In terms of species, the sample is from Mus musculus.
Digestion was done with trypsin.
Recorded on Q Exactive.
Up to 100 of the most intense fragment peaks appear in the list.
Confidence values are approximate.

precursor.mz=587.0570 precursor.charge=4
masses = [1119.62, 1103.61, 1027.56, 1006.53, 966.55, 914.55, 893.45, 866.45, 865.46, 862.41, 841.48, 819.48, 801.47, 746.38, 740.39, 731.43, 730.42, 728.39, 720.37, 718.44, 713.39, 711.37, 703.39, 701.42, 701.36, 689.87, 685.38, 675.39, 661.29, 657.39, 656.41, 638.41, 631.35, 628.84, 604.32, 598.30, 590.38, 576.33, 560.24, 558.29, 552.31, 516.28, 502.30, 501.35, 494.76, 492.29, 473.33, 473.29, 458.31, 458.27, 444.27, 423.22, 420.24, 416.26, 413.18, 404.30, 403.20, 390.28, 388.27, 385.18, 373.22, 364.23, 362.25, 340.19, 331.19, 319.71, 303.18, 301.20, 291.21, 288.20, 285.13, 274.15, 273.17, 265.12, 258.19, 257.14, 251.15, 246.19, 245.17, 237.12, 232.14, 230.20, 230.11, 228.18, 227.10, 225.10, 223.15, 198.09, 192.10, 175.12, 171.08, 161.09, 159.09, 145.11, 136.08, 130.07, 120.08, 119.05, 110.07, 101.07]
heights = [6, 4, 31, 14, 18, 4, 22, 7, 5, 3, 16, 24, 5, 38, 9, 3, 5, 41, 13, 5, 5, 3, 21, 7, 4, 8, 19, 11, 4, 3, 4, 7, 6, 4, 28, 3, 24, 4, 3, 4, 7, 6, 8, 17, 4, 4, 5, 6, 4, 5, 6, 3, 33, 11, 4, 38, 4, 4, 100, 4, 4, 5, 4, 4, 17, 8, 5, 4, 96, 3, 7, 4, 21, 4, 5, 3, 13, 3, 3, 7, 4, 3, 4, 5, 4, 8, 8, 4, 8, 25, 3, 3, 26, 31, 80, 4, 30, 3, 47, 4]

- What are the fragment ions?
  291.21: y1; 136.08: imm(Y); 110.07: imm(H); 404.30: y2; 420.24: b2; 145.11: cleaved tag; 120.08: imm(F); 604.32: b4; 159.09: imm(W); 590.38: y3; 819.48: y5; 273.17: b1; 703.39: b5; 685.38: b5-H2O; 966.55: y6; 675.39: a5; 740.39: y11(2+); 225.10: int SH; 689.87: y10(2+); 866.45: b6; 237.12: int YT-CO; 285.13: int HF; 552.31: y7(2+); 718.44: y4; 801.47: y5-H2O; 101.07: imm(Q); 265.12: int YT; 413.18: int STSH; 576.33: a4; 1103.61: y7; 230.11: int TQ; 257.14: int HF-CO; 245.17: a1

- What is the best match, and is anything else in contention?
  [iTRAQ4plex]-QFPSVYTSTSHFTQWIK[iTRAQ4plex]
Match confidence: almost certain